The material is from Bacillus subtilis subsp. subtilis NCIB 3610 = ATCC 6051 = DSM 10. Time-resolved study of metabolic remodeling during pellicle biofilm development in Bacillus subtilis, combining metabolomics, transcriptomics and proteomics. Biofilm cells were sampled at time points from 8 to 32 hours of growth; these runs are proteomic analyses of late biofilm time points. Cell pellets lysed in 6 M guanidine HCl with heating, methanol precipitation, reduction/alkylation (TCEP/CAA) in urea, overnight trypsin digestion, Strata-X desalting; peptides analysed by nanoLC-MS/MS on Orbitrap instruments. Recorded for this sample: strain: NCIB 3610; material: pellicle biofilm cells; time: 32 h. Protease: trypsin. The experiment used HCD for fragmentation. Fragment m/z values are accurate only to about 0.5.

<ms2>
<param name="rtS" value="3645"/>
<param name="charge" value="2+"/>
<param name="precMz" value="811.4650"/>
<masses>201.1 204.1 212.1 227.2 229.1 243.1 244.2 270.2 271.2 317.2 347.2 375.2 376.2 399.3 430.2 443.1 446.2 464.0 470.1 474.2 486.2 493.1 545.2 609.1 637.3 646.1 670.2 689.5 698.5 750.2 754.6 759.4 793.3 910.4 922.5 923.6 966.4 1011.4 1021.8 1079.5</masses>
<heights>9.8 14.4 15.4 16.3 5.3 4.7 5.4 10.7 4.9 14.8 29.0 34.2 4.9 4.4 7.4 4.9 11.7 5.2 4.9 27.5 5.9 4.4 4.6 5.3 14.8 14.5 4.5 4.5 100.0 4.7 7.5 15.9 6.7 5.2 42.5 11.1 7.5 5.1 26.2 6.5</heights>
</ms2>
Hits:
- ILPGGYVYLTDILGK - confident
Mods: none | Precursor mass error: +1.7 ppm | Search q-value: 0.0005 | Protein: Purine biosynthesis transcriptional repressor PurR (purR, P37551) | Position in protein: 97-111 | Species: Bacillus subtilis | Measured neutral mass: 1620.915 Da | Order taken from the database: P3-V7, G14-K15
Peaks accounted for:
| m/z | ion |
|---|---|
| 204.1 | y2 +GK |
| 317.2 | y3 +L |
| 430.2 | y4 +I |
| 545.2 | y5 +D |
| 646.1 | y6 +T |
| 759.4 | y7 +L |
| 922.5 | y8 +Y |
| 698.5 | y13²⁺ |
| 227.2 | b2 +IL |
| 923.6 | y8 M+1 |